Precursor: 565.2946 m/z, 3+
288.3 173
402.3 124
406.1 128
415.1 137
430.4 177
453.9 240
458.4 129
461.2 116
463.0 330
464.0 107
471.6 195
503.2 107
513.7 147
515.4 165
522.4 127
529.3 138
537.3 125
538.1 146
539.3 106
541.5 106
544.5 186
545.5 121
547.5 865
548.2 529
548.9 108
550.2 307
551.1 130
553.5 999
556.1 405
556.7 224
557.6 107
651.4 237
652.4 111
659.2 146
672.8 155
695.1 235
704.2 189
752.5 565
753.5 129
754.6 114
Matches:
1. QDKVGAETITTFDLR (0.98)
Modified residues: none; Calculated monoisotopic mass: 1692.8683 Da; Mass error: -3.7 ppm; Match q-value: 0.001; Protein: S-ribosylhomocysteine lyase (luxS, A0A1M5ZPD1)
Ion assignments: 288.3 -> y2 | 463.0 -> b9-H2O++ | 522.4 -> b10++ | 550.2 -> y4 | 551.1 -> y4 isotope | 651.4 -> y5 | 652.4 -> y5 isotope | 704.2 -> b13++ | 752.5 -> y6 | 753.5 -> y6 isotope

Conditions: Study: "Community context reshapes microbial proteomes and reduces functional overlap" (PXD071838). The proteins had been digested by trypsin. Ion dissociation was performed by CID. Fragment tolerance: 0.5 m/z.